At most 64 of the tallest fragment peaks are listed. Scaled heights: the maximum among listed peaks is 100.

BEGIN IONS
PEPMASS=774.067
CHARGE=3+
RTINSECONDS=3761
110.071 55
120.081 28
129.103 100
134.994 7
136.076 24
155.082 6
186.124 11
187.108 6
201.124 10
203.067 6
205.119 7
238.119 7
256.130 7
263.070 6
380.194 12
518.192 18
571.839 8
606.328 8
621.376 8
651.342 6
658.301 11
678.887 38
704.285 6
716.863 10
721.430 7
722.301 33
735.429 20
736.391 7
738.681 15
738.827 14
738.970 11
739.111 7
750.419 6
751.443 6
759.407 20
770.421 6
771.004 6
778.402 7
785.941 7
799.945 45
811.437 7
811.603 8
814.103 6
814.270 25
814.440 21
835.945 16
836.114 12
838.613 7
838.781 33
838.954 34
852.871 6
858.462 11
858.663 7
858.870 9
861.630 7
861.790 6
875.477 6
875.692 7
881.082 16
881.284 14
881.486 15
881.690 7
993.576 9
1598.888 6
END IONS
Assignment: TGGKYVPRAVLVDLEPGTM(+15.99)DSV [strong, 90%]
PTMs: oxidation on M19
Formula: C101H166N26O34S
Calculated monoisotopic mass: 2319.1780 Da
Observed mass: 2319.179 Da
Matched peaks:
136.076: imm Y
187.108: y2-H2O
205.119: y2
238.119: internal-PGT-H2O
256.130: internal-PGT
518.192: internal-PGTM(+15.99)D
571.839: b11^2
606.328: b6
621.376: b12^2
658.301: y7-CH4SO
678.887: b13^2
704.285: y7-H2O
722.301: y7
735.429: b14^2
799.945: b15^2
1598.888: b15

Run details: The study covers Escherichia coli and Homo sapiens. The experiment did not involve protease digestion of the sample. Acquisition: HCD on Orbitrap Exploris 480.